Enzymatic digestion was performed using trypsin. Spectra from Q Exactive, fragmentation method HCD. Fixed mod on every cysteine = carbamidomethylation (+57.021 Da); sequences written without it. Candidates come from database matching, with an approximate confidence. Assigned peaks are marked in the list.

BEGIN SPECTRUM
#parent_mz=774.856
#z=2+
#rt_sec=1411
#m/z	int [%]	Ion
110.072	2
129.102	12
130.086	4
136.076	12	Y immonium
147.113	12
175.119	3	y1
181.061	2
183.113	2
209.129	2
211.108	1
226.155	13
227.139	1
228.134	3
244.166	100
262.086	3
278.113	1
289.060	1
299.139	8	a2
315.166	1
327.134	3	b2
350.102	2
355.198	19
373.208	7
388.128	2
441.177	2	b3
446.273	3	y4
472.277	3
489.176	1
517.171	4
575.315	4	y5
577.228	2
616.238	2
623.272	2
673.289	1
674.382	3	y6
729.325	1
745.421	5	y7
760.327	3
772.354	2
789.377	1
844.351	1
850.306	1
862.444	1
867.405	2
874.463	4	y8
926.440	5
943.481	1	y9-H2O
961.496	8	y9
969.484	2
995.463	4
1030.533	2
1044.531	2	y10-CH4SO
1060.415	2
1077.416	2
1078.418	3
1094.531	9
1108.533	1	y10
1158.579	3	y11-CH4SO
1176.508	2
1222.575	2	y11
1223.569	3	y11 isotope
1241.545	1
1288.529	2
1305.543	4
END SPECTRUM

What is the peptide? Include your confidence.
YYNM[+15.9949]SEAVESALR
Probability: 99%
Other candidates: none found

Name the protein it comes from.
UDP-galactopyranose mutase (glf, B5Y7Q4, Coprothermobacter proteolyticus), residues 360 to 372.

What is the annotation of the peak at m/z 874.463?
The peak at m/z 874.463 comes from y8, that is, the last 8 residues (EAVESALR), charge 1+.